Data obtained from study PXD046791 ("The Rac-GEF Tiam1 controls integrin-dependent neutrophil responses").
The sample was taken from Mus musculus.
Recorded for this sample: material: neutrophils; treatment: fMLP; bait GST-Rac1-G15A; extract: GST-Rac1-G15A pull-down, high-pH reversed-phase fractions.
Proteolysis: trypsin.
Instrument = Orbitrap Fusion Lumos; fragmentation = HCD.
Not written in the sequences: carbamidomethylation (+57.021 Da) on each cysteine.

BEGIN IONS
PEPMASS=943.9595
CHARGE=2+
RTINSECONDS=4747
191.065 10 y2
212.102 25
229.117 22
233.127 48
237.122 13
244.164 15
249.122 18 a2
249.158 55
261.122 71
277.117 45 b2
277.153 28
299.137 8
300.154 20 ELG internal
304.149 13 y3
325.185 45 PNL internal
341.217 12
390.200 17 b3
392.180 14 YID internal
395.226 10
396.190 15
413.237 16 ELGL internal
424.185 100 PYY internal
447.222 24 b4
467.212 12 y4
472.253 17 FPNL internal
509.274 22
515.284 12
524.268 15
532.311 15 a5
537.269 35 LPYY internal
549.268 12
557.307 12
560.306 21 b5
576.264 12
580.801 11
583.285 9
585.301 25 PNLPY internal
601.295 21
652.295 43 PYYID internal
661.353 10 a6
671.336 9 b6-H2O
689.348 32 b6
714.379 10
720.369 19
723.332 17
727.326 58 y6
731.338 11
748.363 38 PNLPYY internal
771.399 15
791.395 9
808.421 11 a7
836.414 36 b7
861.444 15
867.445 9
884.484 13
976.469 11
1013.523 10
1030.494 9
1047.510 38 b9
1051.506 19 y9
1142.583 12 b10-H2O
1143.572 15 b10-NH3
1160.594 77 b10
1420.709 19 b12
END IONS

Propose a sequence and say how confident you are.
- FELGLEFPNLPYYIDG | 0.99

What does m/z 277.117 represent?
That's b2 at m/z 277.117, in other words the first 2 residues (FE), charge 1+.

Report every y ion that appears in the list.
y2, y3, y4, y6 and y9.